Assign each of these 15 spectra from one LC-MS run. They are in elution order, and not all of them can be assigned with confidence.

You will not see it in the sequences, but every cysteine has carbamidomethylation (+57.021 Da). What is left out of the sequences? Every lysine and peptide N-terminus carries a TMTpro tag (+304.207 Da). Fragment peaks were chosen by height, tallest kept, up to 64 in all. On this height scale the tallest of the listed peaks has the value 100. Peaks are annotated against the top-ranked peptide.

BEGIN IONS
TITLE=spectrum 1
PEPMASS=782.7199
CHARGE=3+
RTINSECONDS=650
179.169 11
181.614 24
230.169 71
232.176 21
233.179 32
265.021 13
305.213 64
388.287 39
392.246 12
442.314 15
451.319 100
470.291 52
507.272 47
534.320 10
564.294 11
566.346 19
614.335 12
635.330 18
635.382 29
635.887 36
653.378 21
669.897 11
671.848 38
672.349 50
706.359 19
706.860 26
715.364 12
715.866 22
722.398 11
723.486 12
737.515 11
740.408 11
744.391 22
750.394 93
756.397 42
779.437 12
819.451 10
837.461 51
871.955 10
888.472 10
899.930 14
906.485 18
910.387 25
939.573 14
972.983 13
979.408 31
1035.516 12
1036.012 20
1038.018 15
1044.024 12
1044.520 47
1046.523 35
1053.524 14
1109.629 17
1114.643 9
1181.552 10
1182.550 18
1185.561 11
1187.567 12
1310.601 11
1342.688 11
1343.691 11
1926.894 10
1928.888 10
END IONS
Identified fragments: 451.319 y1+ +K, 566.346 y2+ +D, 653.378 y3+ +S, 740.408 y4+ +S, 837.461 y5+ +P, 737.515 b1+ +K, 939.573 b3+ +SD, 470.291 b3++, 534.320 b5++ +GA, 614.335 b6++ +C, 1342.688 b7+ +D, 671.848 b7++, 722.398 y4-H2O+, 819.451 y5-H2O+, 906.485 y6-H3PO4+, 706.359 b8-H3PO4++, 305.213 whole tag, 672.349 b7++ isotope, 706.860 b8-H3PO4++ isotope, 1343.691 b7+ isotope
Candidates, best first:
#1 KSDGACDS[Phospho]PSSDK | very strong
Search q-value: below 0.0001

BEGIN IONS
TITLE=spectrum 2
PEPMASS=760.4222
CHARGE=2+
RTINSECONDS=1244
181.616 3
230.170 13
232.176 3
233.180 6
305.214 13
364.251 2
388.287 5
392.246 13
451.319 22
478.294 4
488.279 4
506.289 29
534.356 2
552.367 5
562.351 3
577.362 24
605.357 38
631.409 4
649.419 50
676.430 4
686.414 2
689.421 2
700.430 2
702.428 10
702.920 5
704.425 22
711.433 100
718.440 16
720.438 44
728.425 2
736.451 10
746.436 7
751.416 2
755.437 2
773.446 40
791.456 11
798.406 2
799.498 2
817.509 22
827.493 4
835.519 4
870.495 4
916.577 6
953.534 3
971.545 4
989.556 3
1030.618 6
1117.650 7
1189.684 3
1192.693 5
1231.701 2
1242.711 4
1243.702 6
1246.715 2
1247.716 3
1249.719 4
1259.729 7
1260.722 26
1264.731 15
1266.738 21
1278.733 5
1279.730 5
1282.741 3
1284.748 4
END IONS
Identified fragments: 451.319 y1+ +K, 552.367 y2+ +T, 649.419 y3+ +P, 392.246 b1+ +S, 506.289 b2+ +N, 605.357 b3+ +V, 704.425 b4+ +V, 534.356 y2-H2O+, 631.409 y3-H2O+, 718.440 y4-H3PO4+, 798.406 y4-H2O+, 817.509 y5-H3PO4+, 916.577 y6-H3PO4+, 1030.618 y7-H3PO4+, 488.279 b2-H2O+, 686.414 b4-H2O+, 773.446 b5-H3PO4+, 870.495 b6-H3PO4+, 971.545 b7-H3PO4+, 364.251 a1+, 478.294 a2+, 577.362 a3+, 676.430 a4+, 711.433 parent-H3PO4++, 751.416 parent-H2O++, 305.214 whole tag
Candidates, best first:
#1 SNVVS[Phospho]PTK | very strong
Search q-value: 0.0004

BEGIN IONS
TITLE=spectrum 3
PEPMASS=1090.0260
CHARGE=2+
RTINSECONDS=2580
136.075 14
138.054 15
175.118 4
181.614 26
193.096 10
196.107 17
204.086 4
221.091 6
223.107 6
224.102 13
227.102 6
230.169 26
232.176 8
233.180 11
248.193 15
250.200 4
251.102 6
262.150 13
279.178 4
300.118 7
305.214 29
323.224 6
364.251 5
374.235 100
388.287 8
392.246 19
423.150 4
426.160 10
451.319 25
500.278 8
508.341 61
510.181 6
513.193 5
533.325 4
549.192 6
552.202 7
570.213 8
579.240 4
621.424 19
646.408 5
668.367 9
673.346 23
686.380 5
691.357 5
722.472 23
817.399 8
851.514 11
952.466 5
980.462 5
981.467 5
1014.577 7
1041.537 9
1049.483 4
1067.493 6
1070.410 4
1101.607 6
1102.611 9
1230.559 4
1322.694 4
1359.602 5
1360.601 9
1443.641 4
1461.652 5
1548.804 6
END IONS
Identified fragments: 451.319 y1+ +K, 508.341 y2+ +G, 621.424 y3+ +I, 722.472 y4+ +T, 851.514 y5+ +E, 1014.577 y6+ +Y, 1101.607 y7+ +S, 392.246 b1+ +S, 691.357 b4+ +PSD, 673.346 b4-H2O+, 817.399 b6-H3PO4+, 980.462 b7-H3PO4+, 1067.493 b8-H3PO4+, 1230.559 b9-H3PO4+, 1359.602 b10-H3PO4+, 364.251 a1+, 300.118 internal PSD, 136.075 imm(Y), 305.214 whole tag, 981.467 b7-H3PO4+ isotope, 1360.601 b10-H3PO4+ isotope
Candidates, best first:
#1 SPSDS[Phospho]GYSYETIGK | strong
#2 SPS[Phospho]DSGYSYETIGK | very weak
#3 S[Phospho]PSDSGYSYETIGK | very weak
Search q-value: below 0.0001

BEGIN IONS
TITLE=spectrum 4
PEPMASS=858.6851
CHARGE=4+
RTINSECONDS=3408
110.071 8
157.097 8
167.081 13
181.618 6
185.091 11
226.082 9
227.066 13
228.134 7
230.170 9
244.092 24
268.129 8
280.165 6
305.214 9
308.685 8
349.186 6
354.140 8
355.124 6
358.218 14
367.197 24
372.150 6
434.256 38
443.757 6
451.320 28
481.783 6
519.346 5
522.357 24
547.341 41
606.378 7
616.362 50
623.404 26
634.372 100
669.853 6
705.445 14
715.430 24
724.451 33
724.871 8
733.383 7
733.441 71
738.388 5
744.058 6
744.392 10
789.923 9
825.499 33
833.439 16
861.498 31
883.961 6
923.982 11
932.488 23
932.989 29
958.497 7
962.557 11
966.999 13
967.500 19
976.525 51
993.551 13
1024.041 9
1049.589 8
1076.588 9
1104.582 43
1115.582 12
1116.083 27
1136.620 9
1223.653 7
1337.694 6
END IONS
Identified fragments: 451.320 y1+ +K, 522.357 y2+ +A, 623.404 y3+ +T, 724.451 y4+ +T, 825.499 y5+ +T, 962.557 y6+ +H, 481.783 y6++, 1049.589 y7+ +S, 1136.620 y8+ +S, 1223.653 y9+ +S, 1337.694 y10+ +N, 733.383 y11++ +Q, 789.923 y12++ +L, 833.439 y13++ +S, 883.961 y14++ +T, 932.488 y15++ +P, 434.256 b1+ +E, 547.341 b2+ +L, 634.372 b3+ +S, 733.441 b4+ +V, 861.498 b5+ +Q, 976.525 b6+ +D, 1104.582 b7+ +Q, 724.871 y11-NH3++, 923.982 y15-NH3++, 966.999 y16-H3PO4++, 1115.582 y19-H3PO4++, 616.362 b3-H2O+, 715.430 b4-H2O+, 519.346 a2+, 606.378 a3+, 705.445 a4+, 1076.588 a7+, 157.097 internal PS-CO, 167.081 internal PS-H2O, 185.091 internal PS, 228.134 internal VQ, 244.092 internal QD, 372.150 internal QDQ, 110.071 imm(H), 305.214 whole tag, 932.989 y15++ isotope, 967.500 y16-H3PO4++ isotope, 1116.083 y19-H3PO4++ isotope
Candidates, best first:
#1 ELSVQDQPSLS[Phospho]PTSLQNSSSHTTTAK | strong
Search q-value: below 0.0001

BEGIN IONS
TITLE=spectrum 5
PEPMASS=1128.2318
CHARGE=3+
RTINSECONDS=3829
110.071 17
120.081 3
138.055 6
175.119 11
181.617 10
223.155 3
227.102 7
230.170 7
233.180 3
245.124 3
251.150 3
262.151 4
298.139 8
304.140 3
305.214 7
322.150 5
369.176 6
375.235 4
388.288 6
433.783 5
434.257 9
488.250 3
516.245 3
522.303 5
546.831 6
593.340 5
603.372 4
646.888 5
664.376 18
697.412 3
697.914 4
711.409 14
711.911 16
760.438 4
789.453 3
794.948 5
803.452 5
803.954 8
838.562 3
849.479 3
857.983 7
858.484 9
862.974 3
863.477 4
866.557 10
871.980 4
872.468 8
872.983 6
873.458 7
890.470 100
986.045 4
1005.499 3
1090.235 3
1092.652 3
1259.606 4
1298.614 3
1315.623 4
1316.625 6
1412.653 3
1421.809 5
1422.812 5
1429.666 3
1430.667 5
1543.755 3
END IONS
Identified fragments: 175.119 y1+ +R, 262.151 y2+ +S, 375.235 y3+ +L, 522.303 y4+ +F, 593.340 y5+ +A, 664.376 y6+ +A, 890.470 y8+ +PE, 1005.499 y9+ +D, 434.257 b1+ +E, 866.557 b2+ +K, 433.783 b2++, 1092.652 b4+ +PE, 546.831 b4++, 603.372 b5++ +L, 646.888 b6++ +S, 1421.809 b7+ +E, 711.409 b7++, 803.452 b9++ +PS, 871.980 b10++ +H, 245.124 y2-NH3+, 872.468 y8-H2O+, 1315.623 y13-H3PO4+, 1429.666 y14-H3PO4+, 862.974 b10-H2O++, 838.562 a2+, 223.155 internal HL-CO, 227.102 internal PE, 251.150 internal HL, 298.139 internal PEA, 304.140 internal PSH-H2O, 322.150 internal PSH, 369.176 internal PEAA, 516.245 internal PEAAF, 110.071 imm(H), 120.081 imm(F), 305.214 whole tag, 711.911 b7++ isotope, 803.954 b9++ isotope, 863.477 b10-H2O++ isotope, 1316.625 y13-H3PO4+ isotope, 1422.812 b7+ isotope, 1430.667 y14-H3PO4+ isotope
Candidates, best first:
#1 EKPELSEPSHLNGPSS[Phospho]DPEAAFLSR | weak
#2 EKPELSEPSHLNGPS[Phospho]SDPEAAFLSR | weak

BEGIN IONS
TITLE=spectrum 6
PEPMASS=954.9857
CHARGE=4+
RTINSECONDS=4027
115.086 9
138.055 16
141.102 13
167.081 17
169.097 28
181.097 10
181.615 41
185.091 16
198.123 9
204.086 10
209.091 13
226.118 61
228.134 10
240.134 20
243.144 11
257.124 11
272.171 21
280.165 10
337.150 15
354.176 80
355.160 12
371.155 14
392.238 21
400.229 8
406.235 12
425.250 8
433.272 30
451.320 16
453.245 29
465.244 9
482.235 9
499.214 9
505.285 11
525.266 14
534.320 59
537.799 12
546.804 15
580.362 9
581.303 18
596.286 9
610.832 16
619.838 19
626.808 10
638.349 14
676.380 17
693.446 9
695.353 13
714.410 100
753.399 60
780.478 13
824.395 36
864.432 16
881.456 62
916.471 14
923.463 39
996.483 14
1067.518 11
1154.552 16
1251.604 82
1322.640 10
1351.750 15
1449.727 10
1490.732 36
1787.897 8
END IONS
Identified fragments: 272.171 y2+ +PR, 400.229 y3+ +Q, 753.399 y6+ +PQQ, 881.456 y7+ +Q, 996.483 y8+ +D, 1067.518 y9+ +A, 1154.552 y10+ +S, 1251.604 y11+ +P, 1322.640 y12+ +A, 1490.732 y14+ +PA, 1787.897 y17+ +PSL, 433.272 b1+ +Q, 534.320 b2+ +T, 1449.727 b10+, 864.432 y7-NH3+, 714.410 b4-H3PO4+, 1351.750 b10-H3PO4+, 141.102 internal PA-CO, 167.081 internal PS-H2O, 169.097 internal PA, 185.091 internal PS, 198.123 internal PQ-CO, 226.118 internal PQ, 228.134 internal QV, 240.134 internal PAA, 257.124 internal QQ, 354.176 internal PQQ, 371.155 internal PSAD, 453.245 internal PQQV, 482.235 internal QPQQ, 499.214 internal PSADQ, 525.266 internal PPTTQ, 581.303 internal PQQVQ, 638.349 internal PPTTQL
Candidates, best first:
#1 QTPT[Phospho]PPTTQLPQQVQPSLPAAPSADQPQQQPR | strong
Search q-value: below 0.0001

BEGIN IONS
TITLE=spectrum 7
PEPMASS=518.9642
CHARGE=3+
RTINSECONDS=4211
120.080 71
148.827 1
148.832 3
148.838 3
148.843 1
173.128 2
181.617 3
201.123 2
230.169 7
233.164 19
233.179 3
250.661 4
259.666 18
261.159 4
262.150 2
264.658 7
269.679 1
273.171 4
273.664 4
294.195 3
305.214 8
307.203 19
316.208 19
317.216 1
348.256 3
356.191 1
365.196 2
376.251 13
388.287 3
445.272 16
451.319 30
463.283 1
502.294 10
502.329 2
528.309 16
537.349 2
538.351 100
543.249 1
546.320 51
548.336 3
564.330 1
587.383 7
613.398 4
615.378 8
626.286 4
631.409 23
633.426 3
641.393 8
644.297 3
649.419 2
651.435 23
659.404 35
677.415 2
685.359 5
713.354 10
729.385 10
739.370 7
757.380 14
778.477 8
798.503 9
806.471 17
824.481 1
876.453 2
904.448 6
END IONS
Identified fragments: 451.319 y1+ +K, 538.351 y2+ +S, 269.679 y2++, 651.435 y3+ +L, 798.503 y4+ +F, 376.251 b1+ +A, 543.249 b2+ +S[Phospho], 644.297 b3+ +T, 757.380 b4+ +I, 904.448 b5+ +F, 633.426 y3-H2O+, 317.216 y3-H2O++, 445.272 b2-H3PO4+, 546.320 b3-H3PO4+, 626.286 b3-H2O+, 659.404 b4-H3PO4+, 739.370 b4-H2O+, 806.471 b5-H3PO4+, 348.256 a1+, 729.385 a4+, 876.453 a5+, 173.128 internal LS-CO, 201.123 internal LS, 233.164 internal IF-CO, 261.159 internal IF, 120.080 imm(F), 305.214 whole tag
Candidates, best first:
#1 AS[Phospho]TIFLSK | strong

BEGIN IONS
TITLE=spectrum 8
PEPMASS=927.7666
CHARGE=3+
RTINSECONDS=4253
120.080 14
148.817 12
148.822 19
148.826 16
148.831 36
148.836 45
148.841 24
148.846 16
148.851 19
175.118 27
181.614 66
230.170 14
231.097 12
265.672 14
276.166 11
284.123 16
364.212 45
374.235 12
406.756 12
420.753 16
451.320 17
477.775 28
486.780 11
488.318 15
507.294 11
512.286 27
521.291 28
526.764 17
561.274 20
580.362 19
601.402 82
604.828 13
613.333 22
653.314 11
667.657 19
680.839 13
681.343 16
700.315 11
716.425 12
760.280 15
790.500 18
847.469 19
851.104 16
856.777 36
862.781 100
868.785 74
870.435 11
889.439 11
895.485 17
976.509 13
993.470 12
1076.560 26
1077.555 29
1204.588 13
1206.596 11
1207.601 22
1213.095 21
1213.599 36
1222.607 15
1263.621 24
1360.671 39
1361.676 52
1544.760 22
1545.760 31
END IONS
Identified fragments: 175.118 y1+ +R, 276.166 y2+ +T, 488.318 y4+ +LV, 601.402 y5+ +L, 716.425 y6+ +D, 847.469 y7+ +M, 976.509 y8+ +E, 1077.555 y9+ +T, 1206.596 y10+ +E, 1263.621 y11+ +G, 1360.671 y12+ +P, 680.839 y12++, 1544.760 y14+ +PS, 265.672 b2-H3PO4++, 486.780 b6-H3PO4++, 526.764 b6-H2O++, 284.123 internal PGE, 681.343 y12++ isotope, 1361.676 y12+ isotope, 1545.760 y14+ isotope
Candidates, best first:
#1 S[Phospho]RQSLNS[Phospho]PSPGETEMDLLVTR | strong
#2 S[Phospho]RQSLNSPS[Phospho]PGETEMDLLVTR | very weak
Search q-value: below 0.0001

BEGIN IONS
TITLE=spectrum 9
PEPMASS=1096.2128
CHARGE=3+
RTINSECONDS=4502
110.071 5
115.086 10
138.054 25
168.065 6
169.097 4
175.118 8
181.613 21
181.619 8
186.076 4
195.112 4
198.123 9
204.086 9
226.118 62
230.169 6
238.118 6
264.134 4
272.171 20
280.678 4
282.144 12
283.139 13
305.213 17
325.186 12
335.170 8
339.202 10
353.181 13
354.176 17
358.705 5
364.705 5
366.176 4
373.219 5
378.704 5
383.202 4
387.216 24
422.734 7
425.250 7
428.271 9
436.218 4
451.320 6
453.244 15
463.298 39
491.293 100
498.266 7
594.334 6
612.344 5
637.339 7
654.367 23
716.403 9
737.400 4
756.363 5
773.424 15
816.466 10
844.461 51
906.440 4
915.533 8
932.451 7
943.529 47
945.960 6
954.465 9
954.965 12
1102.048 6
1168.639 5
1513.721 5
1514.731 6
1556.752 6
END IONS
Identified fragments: 175.118 y1+ +R, 272.171 y2+ +P, 428.271 y3+ +R, 654.367 y5+ +PE, 491.293 b1+ +W, 716.403 b3+ +PQ, 773.424 b4+ +G, 844.461 b5+ +A, 943.529 b6+ +V, 1168.639 b8+ +PQ, 1556.752 b26++, 637.339 y5-NH3+, 737.400 y6-H3PO4+, 954.465 y18-H3PO4++, 463.298 a1+, 816.466 a5+, 915.533 a6+, 169.097 internal AP, 195.112 internal PP, 198.123 internal PQ-CO, 226.118 internal PQ, 264.134 internal PPS-H2O, 282.144 internal PPS, 283.139 internal PQG, 325.186 internal VPQ, 339.202 internal PQL, 353.181 internal PPSA, 354.176 internal PQGA, 383.202 internal PER, 453.244 internal PQGAV, 305.213 whole tag, 954.965 y18-H3PO4++ isotope
Candidates, best first:
#1 WPQGAVPQLPPSAPATSEMTTT[Phospho]PERPR | weak
#2 WPQGAVPQLPPSAPATS[Phospho]EMTTTPERPR | very weak
#3 WPQGAVPQLPPS[Phospho]APATSEMTTTPERPR | very weak
#4 WPQGAVPQLPPSAPATSEMTT[Phospho]TPERPR | very weak

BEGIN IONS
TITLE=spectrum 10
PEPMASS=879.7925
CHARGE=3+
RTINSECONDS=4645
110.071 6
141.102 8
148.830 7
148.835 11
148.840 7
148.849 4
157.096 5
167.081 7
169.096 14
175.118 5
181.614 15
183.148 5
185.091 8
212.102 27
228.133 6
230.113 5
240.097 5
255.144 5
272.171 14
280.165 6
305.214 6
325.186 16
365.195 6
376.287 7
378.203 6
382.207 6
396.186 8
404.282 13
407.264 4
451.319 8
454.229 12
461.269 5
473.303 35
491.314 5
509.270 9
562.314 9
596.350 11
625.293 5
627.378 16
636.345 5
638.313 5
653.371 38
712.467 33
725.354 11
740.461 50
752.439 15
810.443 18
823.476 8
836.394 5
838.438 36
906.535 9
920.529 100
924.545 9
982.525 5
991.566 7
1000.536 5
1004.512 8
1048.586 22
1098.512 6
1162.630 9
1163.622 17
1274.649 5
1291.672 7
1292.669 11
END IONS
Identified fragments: 175.118 y1+ +R, 272.171 y2+ +P, 596.350 y5+ +PVQ, 653.371 y6+ +G, 752.439 y7+ +V, 823.476 y8+ +A, 920.529 y9+ +P, 991.566 y10+ +A, 1048.586 y11+ +G, 1162.630 y12+ +N, 1291.672 y13+ +E, 404.282 b1+ +V, 725.354 b4+ +S[Phospho]PG, 838.438 b5+ +L, 255.144 y2-NH3+, 636.345 y6-NH3+, 1274.649 y13-NH3+, 473.303 b2-H3PO4+, 627.378 b4-H3PO4+, 740.461 b5-H3PO4+, 924.545 b7-H3PO4+, 1004.512 b7-H2O+, 376.287 a1+, 810.443 a5+, 141.102 internal AP-CO, 157.096 internal VG, 167.081 internal PS-H2O, 169.096 internal AP, 185.091 internal PS, 212.102 internal PN, 228.133 internal NL, 325.186 internal PNL, 382.207 internal GPVQ, 396.186 internal PSPN, 454.229 internal PNLE, 509.270 internal PSPNL, 625.293 internal PNLENG, 638.313 internal PSPNLE, 305.214 whole tag
Candidates, best first:
#1 VS[Phospho]PGLPSPNLENGAPAVGPVQPR | very strong
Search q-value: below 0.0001

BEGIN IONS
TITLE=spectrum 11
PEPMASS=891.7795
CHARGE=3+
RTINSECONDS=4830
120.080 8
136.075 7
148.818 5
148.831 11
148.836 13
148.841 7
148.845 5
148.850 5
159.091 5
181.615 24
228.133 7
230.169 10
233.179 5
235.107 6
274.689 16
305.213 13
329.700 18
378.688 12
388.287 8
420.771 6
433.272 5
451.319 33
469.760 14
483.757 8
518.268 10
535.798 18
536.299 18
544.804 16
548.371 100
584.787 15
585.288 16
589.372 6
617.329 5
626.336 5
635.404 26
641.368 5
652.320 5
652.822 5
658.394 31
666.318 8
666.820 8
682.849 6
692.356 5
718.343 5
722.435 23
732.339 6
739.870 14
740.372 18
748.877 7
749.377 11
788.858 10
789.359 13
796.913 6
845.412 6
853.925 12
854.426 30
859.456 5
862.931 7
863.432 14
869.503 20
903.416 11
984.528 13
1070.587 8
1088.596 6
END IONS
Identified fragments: 451.319 y1+ +K, 548.371 y2+ +P, 274.689 y2++, 635.404 y3+ +S, 722.435 y4+ +S, 869.503 y5+ +F, 984.528 y6+ +D, 433.272 b1+ +Q, 589.372 b2+ +R, 378.688 b3++ +S[Phospho], 483.757 b5++ +PL, 584.787 b7++ +SD, 666.318 b8++ +Y, 788.858 b10++ +MN, 658.394 b3-H3PO4+, 329.700 b3-H3PO4++, 518.268 b6-H2O++, 1070.587 b7-H3PO4+, 535.798 b7-H3PO4++, 617.329 b8-H3PO4++, 682.849 b9-H3PO4++, 739.870 b10-H3PO4++, 853.925 b12-H3PO4++, 228.133 internal NL, 235.107 internal FS, 120.080 imm(F), 136.075 imm(Y), 305.213 whole tag, 536.299 b7-H3PO4++ isotope, 585.288 b7++ isotope, 666.820 b8++ isotope, 740.372 b10-H3PO4++ isotope, 789.359 b10++ isotope
Candidates, best first:
#1 QRS[Phospho]PLSDYMNLDFSSPK | very strong
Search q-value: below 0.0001

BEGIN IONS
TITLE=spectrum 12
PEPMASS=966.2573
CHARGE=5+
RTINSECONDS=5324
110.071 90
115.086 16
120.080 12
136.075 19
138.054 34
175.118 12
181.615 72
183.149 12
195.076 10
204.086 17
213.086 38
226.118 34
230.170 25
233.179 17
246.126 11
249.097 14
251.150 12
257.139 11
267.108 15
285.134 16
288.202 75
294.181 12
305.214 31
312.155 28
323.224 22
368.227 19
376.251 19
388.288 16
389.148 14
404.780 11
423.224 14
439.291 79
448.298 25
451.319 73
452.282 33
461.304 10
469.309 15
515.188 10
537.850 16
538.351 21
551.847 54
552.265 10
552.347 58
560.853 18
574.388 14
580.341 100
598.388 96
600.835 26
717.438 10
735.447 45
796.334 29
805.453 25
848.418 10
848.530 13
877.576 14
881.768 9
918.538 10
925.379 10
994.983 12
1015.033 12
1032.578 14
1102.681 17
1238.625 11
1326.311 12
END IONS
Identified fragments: 451.319 y1+ +K, 598.388 y2+ +F, 735.447 y3+ +H, 368.227 y3++, 848.530 y4+ +L, 994.983 y13++, 376.251 b1+ +A, 404.780 b2++ +K, 600.835 b5++ +S[Phospho]PQ, 717.438 y3-H2O+, 877.576 b3-H3PO4+, 439.291 b3-H3PO4++, 1102.681 b5-H3PO4+, 551.847 b5-H3PO4++, 294.181 internal PPV, 389.148 internal CLD, 423.224 internal PPVE, 515.188 internal HFDD, 552.265 internal PPVEE, 110.071 imm(H), 120.080 imm(F), 136.075 imm(Y), 305.214 whole tag, 552.347 b5-H3PO4++ isotope
Candidates, best first:
#1 AKS[Phospho]PQPPVEEEDEHFDDTVVCLDTYNCDLHFK | strong

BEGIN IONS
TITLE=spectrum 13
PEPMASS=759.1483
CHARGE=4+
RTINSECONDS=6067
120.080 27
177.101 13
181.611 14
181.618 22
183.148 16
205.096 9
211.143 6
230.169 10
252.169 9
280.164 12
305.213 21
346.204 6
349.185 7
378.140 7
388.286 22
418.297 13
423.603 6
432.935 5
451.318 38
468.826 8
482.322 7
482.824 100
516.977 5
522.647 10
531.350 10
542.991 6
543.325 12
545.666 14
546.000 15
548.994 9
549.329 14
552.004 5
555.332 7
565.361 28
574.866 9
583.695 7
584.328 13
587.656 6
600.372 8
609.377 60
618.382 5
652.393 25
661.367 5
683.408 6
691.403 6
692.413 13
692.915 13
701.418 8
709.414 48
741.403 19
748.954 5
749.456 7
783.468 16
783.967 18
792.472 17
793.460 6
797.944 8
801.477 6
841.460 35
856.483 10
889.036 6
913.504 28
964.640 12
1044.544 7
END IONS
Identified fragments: 451.318 y1+ +K, 565.361 y2+ +N, 652.393 y3+ +S, 709.414 y4+ +G, 856.483 y5+ +F, 913.504 y6+ +G, 1044.544 y7+ +M, 418.297 b1+ +L, 964.640 b4+ +GGK, 482.824 b4++, 531.350 b5++ +P, 574.866 b6++ +S, 691.403 y4-H2O+, 346.204 y4-H2O++, 609.377 b7-H3PO4++, 741.403 b9-H3PO4++, 797.944 b10-H3PO4++, 841.460 b11-H3PO4++, 177.101 internal GF-CO, 183.148 internal PL-CO, 205.096 internal GF, 211.143 internal PL, 378.140 internal PS[Phospho]L, 120.080 imm(F), 305.213 whole tag
Candidates, best first:
#1 LGGKPSS[Phospho]PS[Phospho]LSPLMGFGSNK | weak
#2 LGGKPSS[Phospho]PSLS[Phospho]PLMGFGSNK | weak

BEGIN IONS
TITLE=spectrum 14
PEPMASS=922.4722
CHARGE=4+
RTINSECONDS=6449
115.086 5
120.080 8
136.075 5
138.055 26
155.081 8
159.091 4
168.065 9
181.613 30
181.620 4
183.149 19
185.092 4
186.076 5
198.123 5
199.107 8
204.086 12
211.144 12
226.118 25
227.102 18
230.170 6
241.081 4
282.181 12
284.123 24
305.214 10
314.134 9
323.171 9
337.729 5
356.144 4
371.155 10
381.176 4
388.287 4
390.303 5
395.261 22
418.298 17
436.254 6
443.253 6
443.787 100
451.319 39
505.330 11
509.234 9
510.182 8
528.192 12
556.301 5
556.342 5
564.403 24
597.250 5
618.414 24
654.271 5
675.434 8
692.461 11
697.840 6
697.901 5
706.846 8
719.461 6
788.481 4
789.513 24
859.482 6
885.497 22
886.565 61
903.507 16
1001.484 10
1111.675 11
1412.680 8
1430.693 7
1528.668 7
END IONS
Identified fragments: 451.319 y1+ +K, 564.403 y2+ +L, 692.461 y3+ +Q, 789.513 y4+ +P, 395.261 y4++, 886.565 y5+ +P, 443.787 y5++, 1111.675 y7+ +PQ, 556.342 y7++, 697.901 y10++ +PGE, 418.298 b1+ +L, 505.330 b2+ +S, 618.414 b3+ +L, 719.461 b4+ +T, 1001.484 b6+ +S[Phospho]D, 1528.668 b11+, 675.434 y3-NH3+, 788.481 b5-H3PO4+, 903.507 b6-H3PO4+, 1430.693 b11-H3PO4+, 390.303 a1+, 155.081 internal GP, 183.149 internal PL-CO, 185.092 internal SP, 198.123 internal PQ-CO, 199.107 internal PE-CO, 211.144 internal PL, 226.118 internal PQ, 227.102 internal PE, 282.181 internal PLA, 284.123 internal GPE, 314.134 internal PES, 323.171 internal PQP, 356.144 internal PEE, 371.155 internal GPES, 381.176 internal PGEP, 436.254 internal PPQL, 509.234 internal PGEPQ, 528.192 internal PEEGD, 597.250 internal PESPGE, 305.214 whole tag
Candidates, best first:
#1 LSLTS[Phospho]DPEEGDPLALGPESPGEPQPPQLK | strong
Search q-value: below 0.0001

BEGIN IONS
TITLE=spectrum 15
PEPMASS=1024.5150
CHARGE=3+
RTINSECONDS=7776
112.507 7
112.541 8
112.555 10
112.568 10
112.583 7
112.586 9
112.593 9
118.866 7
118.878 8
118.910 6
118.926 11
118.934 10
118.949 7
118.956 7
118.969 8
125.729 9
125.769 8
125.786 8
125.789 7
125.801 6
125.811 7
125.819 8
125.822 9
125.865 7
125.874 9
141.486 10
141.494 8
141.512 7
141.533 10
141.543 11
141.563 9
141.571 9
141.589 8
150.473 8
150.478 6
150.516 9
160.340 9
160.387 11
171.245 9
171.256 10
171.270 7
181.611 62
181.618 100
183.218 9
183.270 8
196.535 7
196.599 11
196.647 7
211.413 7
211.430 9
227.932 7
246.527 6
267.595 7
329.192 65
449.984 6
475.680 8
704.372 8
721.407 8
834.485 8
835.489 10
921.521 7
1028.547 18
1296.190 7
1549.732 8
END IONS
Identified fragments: 329.192 y3+ +PGR, 704.372 y6+ +LFD, 1028.547 y9+ +PNL, 721.407 b4+, 834.485 b5+ +L, 921.521 b6+ +S
Candidates, best first:
#1 LSSELSGS[Phospho]INDLNTLDPNLLFDPGR | weak
#2 LSSELSGSINDLNT[Phospho]LDPNLLFDPGR | very weak
#3 LSSELS[Phospho]GSINDLNTLDPNLLFDPGR | very weak

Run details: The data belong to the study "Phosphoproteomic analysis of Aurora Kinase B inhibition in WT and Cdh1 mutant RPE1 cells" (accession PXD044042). Source species: Homo sapiens. Urea lysis, reduction/alkylation, LysC/trypsin digestion, TMT16 labelling, pooling, Fe-NTA phosphopeptide enrichment, StageTip desalting; hrMS2 on Orbitrap Eclipse (flow-through fractionated by basic reverse phase for RTS-SPS-MS3). Sample conditions: strain: RPE1; material: cells; tmt mix: wild type and Cdh1 mutant, barasertib and untreated. Proteins were cut into peptides with trypsin. Spectra from Orbitrap Eclipse, fragmentation method HCD.